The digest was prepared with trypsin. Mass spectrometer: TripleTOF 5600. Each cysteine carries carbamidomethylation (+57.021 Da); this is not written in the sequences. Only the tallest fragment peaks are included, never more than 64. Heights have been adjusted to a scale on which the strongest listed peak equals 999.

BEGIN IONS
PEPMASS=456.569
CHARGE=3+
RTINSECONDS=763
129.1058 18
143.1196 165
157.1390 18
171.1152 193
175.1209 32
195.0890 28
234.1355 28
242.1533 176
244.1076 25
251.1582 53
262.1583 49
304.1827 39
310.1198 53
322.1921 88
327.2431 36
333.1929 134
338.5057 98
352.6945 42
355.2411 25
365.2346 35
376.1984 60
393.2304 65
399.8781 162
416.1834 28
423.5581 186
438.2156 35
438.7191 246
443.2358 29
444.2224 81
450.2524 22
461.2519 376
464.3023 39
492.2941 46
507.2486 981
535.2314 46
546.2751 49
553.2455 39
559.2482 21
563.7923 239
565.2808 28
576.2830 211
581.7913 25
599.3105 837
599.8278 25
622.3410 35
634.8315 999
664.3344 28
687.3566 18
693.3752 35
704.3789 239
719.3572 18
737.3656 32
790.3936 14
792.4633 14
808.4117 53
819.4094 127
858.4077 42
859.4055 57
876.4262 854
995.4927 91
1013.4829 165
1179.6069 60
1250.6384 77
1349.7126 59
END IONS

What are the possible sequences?
* VAALHGDKDQASR, probability 0.90

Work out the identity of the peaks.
{"143.1196": "a2", "171.1152": "b2", "175.1209": "y1", "195.0890": "int HG", "242.1533": "b3", "262.1583": "y2", "310.1198": "int HGD", "322.1921": "int ALH", "327.2431": "a4", "333.1929": "y3", "352.6945": "y6^2+", "355.2411": "b4", "376.1984": "y10^3+", "393.2304": "int AALH", "399.8781": "y11^3+", "416.1834": "int GDKD", "423.5581": "y12^3+", "438.2156": "int HGDK", "438.7191": "y8^2+", "443.2358": "y4-H2O", "444.2224": "y4-NH3", "461.2519": "y4", "464.3023": "a5", "492.2941": "b5", "507.2486": "y9^2+", "559.2482": "y5-NH3", "563.7923": "y10^2+", "576.2830": "y5", "599.3105": "y11^2+", "634.8315": "y12^2+", "687.3566": "y6-NH3", "704.3789": "y6", "819.4094": "y7", "858.4077": "y8-H2O", "859.4055": "y8-NH3", "876.4262": "y8", "995.4927": "y9-H2O", "1013.4829": "y9", "1179.6069": "y11-H2O", "1250.6384": "y12-H2O"}